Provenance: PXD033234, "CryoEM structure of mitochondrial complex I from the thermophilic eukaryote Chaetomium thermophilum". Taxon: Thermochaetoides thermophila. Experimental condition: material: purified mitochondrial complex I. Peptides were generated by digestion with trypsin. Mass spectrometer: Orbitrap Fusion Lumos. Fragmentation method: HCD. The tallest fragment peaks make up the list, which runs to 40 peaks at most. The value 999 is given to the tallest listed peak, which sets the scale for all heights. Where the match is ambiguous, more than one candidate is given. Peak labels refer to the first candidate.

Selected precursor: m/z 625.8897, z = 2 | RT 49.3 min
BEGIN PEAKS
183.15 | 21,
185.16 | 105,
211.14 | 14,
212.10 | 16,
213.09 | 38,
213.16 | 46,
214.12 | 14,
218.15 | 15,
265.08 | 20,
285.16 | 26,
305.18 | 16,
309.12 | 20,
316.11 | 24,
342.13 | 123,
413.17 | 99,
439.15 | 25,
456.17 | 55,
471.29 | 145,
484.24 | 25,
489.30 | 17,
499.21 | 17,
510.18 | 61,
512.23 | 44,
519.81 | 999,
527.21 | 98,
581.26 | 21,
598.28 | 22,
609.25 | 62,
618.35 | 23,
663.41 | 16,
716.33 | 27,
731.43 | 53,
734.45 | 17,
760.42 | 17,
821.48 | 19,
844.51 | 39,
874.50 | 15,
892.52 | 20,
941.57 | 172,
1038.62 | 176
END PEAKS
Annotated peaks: 218.15 y2 +AK, 305.18 y3 +S, 489.30 y5 +LA, 618.35 y6 +E, 731.43 y7 +L, 844.51 y8 +L, 941.57 y9 +P, 471.29 y9^2, 1038.62 y10 +P, 519.81 y10^2, 213.16 b2 +VL, 185.16 a2, 183.15 int LP-CO, 211.14 int LP, 663.41 int PPLLEL
Top hit: VLPPLLELASAK
Reliability: almost certain
Mods: none | Chemical formula: C59H103N13O16 | Matched intensity: 67% | Observed mass: 1249.765 Da | Order not fixed by the main ion series: V1-L2, L8-A9, A11-K12